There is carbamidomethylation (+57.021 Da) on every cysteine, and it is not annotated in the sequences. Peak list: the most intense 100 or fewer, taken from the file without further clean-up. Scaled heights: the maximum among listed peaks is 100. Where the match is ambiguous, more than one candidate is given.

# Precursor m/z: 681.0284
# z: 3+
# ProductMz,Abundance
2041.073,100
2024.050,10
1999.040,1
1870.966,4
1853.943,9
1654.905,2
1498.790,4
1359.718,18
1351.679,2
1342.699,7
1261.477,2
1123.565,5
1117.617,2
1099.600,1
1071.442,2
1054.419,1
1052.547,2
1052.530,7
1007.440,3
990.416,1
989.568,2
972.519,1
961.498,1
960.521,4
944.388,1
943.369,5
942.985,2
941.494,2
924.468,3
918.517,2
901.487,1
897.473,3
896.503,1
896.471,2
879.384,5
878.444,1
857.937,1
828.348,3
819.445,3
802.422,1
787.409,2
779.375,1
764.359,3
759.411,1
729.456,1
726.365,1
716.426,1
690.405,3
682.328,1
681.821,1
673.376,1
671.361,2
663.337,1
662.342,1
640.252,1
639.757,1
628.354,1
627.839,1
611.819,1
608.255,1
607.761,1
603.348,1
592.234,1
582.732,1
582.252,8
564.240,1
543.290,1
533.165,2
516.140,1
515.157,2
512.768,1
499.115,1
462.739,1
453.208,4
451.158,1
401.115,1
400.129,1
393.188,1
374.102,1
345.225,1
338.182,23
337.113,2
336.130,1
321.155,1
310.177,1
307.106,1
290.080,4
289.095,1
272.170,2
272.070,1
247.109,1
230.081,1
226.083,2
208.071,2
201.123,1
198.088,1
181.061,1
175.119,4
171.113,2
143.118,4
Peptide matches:
- AVSERPFHQAVEYVRPR [99%]
Modified residues: none | Elemental formula: C91H141N29O25 | Theoretical neutral mass: 2040.0653 Da | Mass error: -1.0 ppm | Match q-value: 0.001 | Taxon: Sordaria macrospora | Specificity: one end was not made by the enzyme
Fragment assignments:
175.119  y1 +R
272.170  y2 +P
690.405  y5 +YVR
819.445  y6 +E
918.517  y7 +V
1117.617  y9 +QA
627.839  y10++ +H
1498.790  y12 +PF
1654.905  y13 +R
1870.966  y15 +SE
171.113  b2 +AV
543.290  b5 +SER
787.409  b7 +PF
924.468  b8 +H
462.739  b8++
1052.530  b9 +Q
1123.565  b10 +A
611.819  b11++ +V
1351.679  b12 +E
673.376  y5-NH3
802.422  y6-NH3
901.487  y7-NH3
972.519  y8-NH3
1099.600  y9-H2O
1853.943  y15-NH3
143.118  a2
759.411  a7
896.471  a8
2041.073  prec

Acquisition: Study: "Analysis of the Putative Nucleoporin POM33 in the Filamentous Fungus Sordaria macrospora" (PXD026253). Sampled organism(s): Sordaria macrospora. The sample: material: mycelium; medium: biomalt maize medium (BMM), liquid; time: 3 days growth; extract: anti-TagRFP-T pulldown, in-gel tryptic digest. Digestion: trypsin. Spectrometer: Q Exactive HF. Charge deconvolution was applied to those fragments whose charge was readable.